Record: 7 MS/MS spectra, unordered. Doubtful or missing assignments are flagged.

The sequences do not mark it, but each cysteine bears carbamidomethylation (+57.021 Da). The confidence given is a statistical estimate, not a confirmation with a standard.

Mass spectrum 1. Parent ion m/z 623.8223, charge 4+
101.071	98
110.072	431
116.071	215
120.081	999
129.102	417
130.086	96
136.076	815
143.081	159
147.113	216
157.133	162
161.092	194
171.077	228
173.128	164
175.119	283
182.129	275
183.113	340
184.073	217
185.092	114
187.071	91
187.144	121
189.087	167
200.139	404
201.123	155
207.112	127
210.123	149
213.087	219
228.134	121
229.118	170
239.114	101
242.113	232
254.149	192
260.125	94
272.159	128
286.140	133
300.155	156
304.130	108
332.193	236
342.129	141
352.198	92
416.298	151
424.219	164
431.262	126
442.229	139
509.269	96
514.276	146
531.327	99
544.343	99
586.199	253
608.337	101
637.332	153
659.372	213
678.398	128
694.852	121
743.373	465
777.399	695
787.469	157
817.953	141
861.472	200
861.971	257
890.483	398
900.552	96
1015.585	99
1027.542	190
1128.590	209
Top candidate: STAISLYGTLPDEEDIKDIVGQK (0.99)
Peak assignments: 147.11 y1; 332.19 y3; 431.26 y4; 544.34 y5; 659.37 y6; 787.47 y7; 900.55 y8; 1015.59 y9; 637.33 y11 2+; 694.85 y12 2+; 743.37 y13 2+; 189.09 b2; 260.13 b3; 129.10 y1-H2O; 130.09 y1-NH3; 171.08 b2-H2O; 242.11 b3-H2O; 442.23 b5-H2O; 161.09 a2; 254.15 AIS-H2O internal; 272.16 AIS internal; 342.13 PDE internal; 586.20 PDEED internal; 101.07 Q immonium; 136.08 Y immonium

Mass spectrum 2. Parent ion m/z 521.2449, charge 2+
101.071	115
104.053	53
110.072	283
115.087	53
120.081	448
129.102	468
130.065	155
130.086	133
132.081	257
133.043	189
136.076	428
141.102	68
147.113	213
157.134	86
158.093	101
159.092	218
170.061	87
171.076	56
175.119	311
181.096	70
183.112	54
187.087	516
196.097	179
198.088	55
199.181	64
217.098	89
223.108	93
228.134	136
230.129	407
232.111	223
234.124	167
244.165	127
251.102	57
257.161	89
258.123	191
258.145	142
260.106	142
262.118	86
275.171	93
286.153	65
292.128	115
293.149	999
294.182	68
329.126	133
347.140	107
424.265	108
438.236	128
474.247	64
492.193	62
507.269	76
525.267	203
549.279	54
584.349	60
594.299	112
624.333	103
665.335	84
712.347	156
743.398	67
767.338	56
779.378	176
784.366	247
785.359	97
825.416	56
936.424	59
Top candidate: AWCVSYQK (0.99)
Peak assignments: 147.11 y1; 275.17 y2; 438.24 y3; 525.27 y4; 624.33 y5; 784.37 y6; 258.12 b2; 129.10 y1-H2O; 130.09 y1-NH3; 257.16 y2-H2O; 258.15 y2-NH3; 767.34 y6-NH3; 230.13 a2; 329.13 CVS-H2O internal; 347.14 CVS internal; 101.07 Q immonium; 133.04 C(cam) immonium; 136.08 Y immonium; 159.09 W immonium

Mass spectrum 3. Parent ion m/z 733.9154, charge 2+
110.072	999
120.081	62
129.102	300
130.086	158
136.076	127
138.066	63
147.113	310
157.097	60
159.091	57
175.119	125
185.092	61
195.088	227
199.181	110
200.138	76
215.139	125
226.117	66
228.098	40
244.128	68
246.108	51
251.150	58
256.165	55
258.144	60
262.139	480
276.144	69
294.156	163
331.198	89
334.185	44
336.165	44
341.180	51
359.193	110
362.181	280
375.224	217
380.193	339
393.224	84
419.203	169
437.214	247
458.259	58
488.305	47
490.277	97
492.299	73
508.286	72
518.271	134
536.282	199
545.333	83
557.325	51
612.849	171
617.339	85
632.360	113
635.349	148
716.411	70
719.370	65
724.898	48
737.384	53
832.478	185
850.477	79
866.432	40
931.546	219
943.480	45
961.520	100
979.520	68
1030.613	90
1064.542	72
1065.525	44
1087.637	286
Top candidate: ELHGVVVTSGLIDK (0.99)
Peak assignments: 147.11 y1; 262.14 y2; 375.22 y3; 488.31 y4; 545.33 y5; 632.36 y6; 832.48 y8; 931.55 y9; 1030.61 y10; 1087.64 y11; 612.85 y12 2+; 380.19 b3; 437.21 b4; 536.28 b5; 635.35 b6; 979.52 b10; 129.10 y1-H2O; 130.09 y1-NH3; 244.13 y2-H2O; 362.18 b3-H2O; 419.20 b4-H2O; 518.27 b5-H2O; 617.34 b6-H2O; 716.41 b7-H2O; 215.14 a2; 508.29 a5; 157.10 GV internal; 195.09 HG internal; 228.10 TSG-H2O internal; 246.11 TSG internal; 251.15 LH internal; 256.17 GVV internal; 258.14 SGL internal; 294.16 HGV internal; 359.19 TSGL internal; 393.22 HGVV internal; 110.07 H immonium

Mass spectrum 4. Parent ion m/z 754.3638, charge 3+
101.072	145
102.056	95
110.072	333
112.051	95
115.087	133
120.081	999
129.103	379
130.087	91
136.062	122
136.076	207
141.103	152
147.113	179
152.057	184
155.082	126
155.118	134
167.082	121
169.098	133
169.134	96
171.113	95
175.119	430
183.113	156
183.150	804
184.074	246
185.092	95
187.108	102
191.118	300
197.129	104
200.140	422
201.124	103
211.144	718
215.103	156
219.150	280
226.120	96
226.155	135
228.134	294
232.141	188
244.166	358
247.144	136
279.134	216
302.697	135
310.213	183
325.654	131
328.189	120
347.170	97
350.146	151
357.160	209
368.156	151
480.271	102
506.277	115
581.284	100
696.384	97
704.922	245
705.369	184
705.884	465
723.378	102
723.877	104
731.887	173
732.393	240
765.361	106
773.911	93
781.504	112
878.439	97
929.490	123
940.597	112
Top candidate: NIPMQVST(ph)PPAGTNIFHAGTK (0.30); else NIPMQVSTPPAGT(ph)NIFHAGTK (0.15); else NIPMQVS(ph)TPPAGTNIFHAGTK (0.10)
Too few site-determining ions to place the modification firmly.
Peak assignments (first sequence): 147.11 y1; 228.13 b2; 129.10 y1-H2O; 130.09 y1-NH3; 200.14 a2; 101.07 Q immonium; 110.07 H immonium; 120.08 F immonium

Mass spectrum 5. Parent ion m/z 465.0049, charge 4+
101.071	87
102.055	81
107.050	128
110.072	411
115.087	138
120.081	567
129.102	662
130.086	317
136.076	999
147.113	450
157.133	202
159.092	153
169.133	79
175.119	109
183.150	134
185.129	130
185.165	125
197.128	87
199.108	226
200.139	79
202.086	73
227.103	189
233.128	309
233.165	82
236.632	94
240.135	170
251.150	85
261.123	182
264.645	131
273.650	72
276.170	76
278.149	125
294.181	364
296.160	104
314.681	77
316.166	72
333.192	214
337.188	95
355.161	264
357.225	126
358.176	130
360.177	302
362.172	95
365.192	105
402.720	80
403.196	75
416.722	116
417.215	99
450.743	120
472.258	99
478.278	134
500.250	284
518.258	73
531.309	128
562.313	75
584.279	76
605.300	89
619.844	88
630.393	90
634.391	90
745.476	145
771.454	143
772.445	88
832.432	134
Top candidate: EKPYTPEQIHNLIFK (0.90)
Peak assignments: 147.11 y1; 294.18 y2; 634.39 y5; 771.45 y6; 619.84 y10 2+; 518.26 b4; 129.10 y1-H2O; 130.09 y1-NH3; 276.17 y2-H2O; 562.31 y9-H2O 2+; 240.14 b2-H2O; 337.19 b3-H2O; 500.25 b4-H2O; 102.06 a1; 355.16 PEQ internal; 362.17 PYT internal; 365.19 IHN internal; 478.28 IHNL internal; 605.30 PEQIH internal; 101.07 Q immonium; 110.07 H immonium; 120.08 F immonium; 136.08 Y immonium

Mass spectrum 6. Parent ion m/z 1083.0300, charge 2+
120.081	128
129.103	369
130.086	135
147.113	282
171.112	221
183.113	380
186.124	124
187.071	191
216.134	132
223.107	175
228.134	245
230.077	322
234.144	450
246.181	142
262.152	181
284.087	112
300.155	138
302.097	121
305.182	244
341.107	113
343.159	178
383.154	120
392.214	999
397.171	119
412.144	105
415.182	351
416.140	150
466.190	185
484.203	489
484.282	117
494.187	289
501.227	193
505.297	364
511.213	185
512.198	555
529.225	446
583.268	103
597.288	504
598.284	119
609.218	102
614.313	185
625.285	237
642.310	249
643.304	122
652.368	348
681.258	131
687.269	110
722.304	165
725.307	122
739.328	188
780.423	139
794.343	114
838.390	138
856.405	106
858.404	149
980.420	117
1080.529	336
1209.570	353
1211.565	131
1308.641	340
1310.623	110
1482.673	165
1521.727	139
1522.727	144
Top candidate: KLAAGQNPEYLWIGCSDSR (0.90)
Peak assignments: 262.15 y2; 681.26 y6; 794.34 y7; 980.42 y8; 1482.67 y12; 780.42 b8

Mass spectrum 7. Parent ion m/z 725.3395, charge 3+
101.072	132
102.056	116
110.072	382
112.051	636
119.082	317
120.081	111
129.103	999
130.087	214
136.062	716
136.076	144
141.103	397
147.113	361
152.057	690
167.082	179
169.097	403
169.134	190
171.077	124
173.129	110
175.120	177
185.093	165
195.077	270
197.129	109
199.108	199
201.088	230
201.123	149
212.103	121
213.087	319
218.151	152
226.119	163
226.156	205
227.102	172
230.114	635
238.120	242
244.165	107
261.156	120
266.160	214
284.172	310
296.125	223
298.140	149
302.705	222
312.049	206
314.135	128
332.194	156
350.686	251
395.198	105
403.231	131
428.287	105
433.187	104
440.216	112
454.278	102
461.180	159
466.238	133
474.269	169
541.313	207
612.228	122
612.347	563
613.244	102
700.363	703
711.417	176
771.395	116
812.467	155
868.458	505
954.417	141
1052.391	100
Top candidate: AETPS(ph)PVSTPASTPAPEAAAGGK (0.25); else AETPSPVSTPAST(ph)PAPEAAAGGK (0.20); else AET(ph)PSPVSTPASTPAPEAAAGGK (0.15); else AETPSPVSTPAS(ph)TPAPEAAAGGK (0.10)
Too few site-determining ions to place the modification firmly.
Peak assignments (first sequence): 147.11 y1; 261.16 y3; 332.19 y4; 403.23 y5; 474.27 y6; 700.36 y8; 350.69 y8 2+; 771.40 y9; 868.46 y10; 201.09 b2; 129.10 y1-H2O; 130.09 y1-NH3; 102.06 E immonium

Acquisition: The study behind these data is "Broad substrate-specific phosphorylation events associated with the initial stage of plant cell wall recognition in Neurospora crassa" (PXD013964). Taxonomy: Neurospora crassa. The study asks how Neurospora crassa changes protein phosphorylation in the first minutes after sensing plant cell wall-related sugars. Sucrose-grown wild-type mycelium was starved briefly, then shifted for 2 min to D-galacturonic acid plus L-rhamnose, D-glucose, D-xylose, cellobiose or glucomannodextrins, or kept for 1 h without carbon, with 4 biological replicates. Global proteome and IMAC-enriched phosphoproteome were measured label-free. The peptides result from digestion with trypsin. Analysis was carried out on Q Exactive.